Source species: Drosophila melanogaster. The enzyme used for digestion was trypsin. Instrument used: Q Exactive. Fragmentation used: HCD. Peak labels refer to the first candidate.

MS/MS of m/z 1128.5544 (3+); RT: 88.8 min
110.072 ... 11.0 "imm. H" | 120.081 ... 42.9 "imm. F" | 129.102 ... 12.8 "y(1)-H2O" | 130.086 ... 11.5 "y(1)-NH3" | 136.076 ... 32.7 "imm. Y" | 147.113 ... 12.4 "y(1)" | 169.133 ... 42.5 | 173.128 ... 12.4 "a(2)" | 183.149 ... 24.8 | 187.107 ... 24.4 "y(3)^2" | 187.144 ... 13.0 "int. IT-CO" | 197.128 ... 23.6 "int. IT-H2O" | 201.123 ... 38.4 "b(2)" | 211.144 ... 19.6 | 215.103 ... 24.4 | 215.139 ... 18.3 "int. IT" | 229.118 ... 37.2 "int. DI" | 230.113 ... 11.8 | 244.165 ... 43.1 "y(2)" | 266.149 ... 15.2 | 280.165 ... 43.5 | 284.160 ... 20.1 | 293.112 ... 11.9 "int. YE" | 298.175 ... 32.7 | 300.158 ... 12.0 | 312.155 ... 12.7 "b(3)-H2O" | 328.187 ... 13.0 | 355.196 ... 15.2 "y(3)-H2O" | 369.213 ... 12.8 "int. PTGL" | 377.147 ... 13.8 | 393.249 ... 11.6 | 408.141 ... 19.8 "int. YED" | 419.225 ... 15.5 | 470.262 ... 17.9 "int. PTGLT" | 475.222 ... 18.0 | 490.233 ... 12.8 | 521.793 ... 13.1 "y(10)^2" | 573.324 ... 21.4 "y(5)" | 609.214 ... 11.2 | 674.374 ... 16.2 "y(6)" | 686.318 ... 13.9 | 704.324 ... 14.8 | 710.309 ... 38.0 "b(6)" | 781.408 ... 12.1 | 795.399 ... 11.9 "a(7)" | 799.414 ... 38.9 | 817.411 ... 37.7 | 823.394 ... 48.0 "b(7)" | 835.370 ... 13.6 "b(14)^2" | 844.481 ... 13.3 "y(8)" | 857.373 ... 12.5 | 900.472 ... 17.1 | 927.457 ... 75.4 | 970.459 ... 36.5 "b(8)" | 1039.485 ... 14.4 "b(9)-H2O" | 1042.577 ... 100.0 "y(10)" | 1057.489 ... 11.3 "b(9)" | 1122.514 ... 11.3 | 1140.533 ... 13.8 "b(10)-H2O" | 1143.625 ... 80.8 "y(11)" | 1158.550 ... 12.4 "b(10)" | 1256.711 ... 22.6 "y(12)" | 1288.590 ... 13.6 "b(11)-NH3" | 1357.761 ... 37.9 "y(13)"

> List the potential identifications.
ISEEHNIFSTFSNYEDITITPTGLTSLEPK
Reliability: 99%
Could also be: none in contention

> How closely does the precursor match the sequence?
With a calculated m/z of 1128.5558, the error comes to -1.3 ppm.

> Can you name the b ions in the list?
b2, b6, b7, b8, b9, b10 and b14.

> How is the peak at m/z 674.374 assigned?
Identity of m/z 674.374: y(6) - the last 6 residues (TSLEPK), charge 1+.

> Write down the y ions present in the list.
y1, y2, y3, y5, y6, y8, y10, y11, y12 and y13.